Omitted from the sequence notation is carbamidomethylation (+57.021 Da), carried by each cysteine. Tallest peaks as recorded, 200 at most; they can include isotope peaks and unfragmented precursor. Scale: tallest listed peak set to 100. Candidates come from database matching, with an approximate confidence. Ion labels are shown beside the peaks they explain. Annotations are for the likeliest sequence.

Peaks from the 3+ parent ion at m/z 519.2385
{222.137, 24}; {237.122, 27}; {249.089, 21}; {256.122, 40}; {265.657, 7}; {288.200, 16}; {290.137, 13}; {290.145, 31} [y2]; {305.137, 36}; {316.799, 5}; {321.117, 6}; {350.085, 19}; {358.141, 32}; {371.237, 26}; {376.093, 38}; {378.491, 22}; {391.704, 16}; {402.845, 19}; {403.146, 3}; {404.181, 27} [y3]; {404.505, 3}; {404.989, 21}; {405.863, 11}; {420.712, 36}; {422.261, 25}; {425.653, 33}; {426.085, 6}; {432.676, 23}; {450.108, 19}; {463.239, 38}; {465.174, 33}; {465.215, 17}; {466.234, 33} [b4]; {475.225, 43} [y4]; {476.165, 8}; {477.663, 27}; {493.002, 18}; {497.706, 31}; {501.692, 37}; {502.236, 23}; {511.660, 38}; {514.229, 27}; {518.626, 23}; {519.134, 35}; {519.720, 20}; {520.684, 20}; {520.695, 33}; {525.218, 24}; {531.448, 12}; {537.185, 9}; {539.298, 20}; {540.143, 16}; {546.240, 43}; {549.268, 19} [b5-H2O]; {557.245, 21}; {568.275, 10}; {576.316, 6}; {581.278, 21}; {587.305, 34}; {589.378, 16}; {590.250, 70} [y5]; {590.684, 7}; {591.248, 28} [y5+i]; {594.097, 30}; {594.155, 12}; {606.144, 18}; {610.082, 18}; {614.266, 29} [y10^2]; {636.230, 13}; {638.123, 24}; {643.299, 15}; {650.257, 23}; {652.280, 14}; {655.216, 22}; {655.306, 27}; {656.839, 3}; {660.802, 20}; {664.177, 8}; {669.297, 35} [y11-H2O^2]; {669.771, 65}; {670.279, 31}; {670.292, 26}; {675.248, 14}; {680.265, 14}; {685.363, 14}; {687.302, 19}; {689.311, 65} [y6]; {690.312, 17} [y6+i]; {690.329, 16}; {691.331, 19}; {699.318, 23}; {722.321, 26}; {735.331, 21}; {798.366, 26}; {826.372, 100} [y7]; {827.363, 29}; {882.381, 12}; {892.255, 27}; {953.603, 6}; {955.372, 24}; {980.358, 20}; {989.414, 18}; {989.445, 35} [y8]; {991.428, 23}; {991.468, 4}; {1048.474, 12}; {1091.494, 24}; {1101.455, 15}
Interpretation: SIQHTYHVDANDR - high, 99%
Modifications: none; Theoretical neutral mass: 1554.7175 Da; Precursor mass error: -15.3 ppm; Precursor neutral mass: 1554.694 Da; Residues the ladder does not order: S1-Q3, D12-R13

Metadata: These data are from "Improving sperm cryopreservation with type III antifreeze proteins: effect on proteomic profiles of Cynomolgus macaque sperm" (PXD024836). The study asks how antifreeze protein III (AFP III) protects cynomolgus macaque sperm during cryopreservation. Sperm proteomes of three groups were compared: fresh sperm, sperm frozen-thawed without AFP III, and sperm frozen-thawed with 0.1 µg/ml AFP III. Recorded for this sample: organism: Macaca fascicularis; material: sperm. Digestion protease: trypsin. The data come from timsTOF Pro.